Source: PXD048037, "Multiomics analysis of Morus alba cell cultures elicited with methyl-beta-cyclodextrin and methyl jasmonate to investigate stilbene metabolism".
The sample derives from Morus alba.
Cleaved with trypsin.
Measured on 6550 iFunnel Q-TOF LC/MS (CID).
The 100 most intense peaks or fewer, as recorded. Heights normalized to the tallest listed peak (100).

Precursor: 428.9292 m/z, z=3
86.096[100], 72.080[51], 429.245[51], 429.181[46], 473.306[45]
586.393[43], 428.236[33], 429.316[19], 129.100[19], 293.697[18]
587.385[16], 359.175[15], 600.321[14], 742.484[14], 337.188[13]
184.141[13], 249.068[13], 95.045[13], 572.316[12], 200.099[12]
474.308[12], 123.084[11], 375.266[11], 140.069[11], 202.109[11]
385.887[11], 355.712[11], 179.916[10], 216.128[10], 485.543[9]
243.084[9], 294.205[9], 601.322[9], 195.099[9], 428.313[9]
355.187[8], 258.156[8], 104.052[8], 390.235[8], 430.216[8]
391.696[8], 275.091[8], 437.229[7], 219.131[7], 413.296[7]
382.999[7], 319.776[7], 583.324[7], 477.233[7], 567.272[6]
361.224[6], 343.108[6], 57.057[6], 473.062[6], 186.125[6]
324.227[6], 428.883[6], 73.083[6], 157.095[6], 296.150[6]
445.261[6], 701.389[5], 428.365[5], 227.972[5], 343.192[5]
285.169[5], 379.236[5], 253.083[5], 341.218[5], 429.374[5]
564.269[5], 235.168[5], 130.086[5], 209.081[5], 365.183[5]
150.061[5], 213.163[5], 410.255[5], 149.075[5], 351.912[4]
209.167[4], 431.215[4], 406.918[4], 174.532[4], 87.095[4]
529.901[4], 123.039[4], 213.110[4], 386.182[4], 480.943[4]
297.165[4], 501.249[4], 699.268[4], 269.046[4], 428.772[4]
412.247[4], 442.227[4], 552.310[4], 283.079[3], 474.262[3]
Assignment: VMQALGVLLNVK
Certainty: 90%
Elemental formula: C58H105N15O15S | Intensity explained: 33% | Bond coverage: 5 of 11 | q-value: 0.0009 | Source protein: Heat shock protein STI (L484_019004, W9R4M6) | Residues: 180-191 | Order taken from the database: V1-Q3, A4-L5, L9-K12
Ions assigned: 473.31 [y4] | 586.39 [y5] | 293.70 [y5++] | 742.48 [y7] | 359.18 [b3] | 600.32 [b6] | 130.09 [y1-NH3] | 213.11 [b2-H2O] | 341.22 [int(LLN)] | 72.08 [imm(V)] | 86.10 [imm(L/I)] | 104.05 [imm(M)] | 73.08 [imm(V) isotope] | 474.31 [y4 isotope] | 601.32 [b6 isotope]